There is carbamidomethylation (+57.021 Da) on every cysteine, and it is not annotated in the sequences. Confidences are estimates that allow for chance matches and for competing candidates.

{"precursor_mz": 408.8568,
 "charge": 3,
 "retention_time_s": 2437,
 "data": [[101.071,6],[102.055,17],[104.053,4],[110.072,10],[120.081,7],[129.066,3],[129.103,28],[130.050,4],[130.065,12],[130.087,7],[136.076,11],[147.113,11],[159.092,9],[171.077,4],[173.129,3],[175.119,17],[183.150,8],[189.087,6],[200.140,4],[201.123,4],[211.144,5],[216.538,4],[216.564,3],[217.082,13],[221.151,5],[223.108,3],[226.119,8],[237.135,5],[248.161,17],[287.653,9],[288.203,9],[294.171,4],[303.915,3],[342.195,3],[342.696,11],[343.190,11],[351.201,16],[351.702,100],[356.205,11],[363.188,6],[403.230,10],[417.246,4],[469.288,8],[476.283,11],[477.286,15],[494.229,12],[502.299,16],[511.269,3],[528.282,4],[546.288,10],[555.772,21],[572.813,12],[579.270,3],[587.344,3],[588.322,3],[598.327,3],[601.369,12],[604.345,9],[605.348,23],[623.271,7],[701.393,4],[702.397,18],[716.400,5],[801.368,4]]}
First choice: AKESWEMDTK
Match confidence: fairly high
Modified residues: none | Bond coverage: 6 of 9 | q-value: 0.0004 | Observed mass: 1223.549 Da | Order not shown by the fragments: A1-K2, E3-W5
Fragment ions:
102.055	immonium E
104.053	immonium M
129.103	y1-H2O
130.087	y1-NH3
147.113	y1
159.092	immonium W
200.140	b2
248.161	y2
363.188	y3
494.229	y4
623.271	y5
Likely also present: TDVVIDR [z=2] - y1 175.119, b2 217.082, y3 403.230, y4 502.299, y5 601.369, y6 716.400

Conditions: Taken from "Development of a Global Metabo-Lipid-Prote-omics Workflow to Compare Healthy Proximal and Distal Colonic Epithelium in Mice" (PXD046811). Organism of origin: Mus musculus. Cleaved with trypsin. Fragment spectra were generated by HCD and measured on Q Exactive HF-X.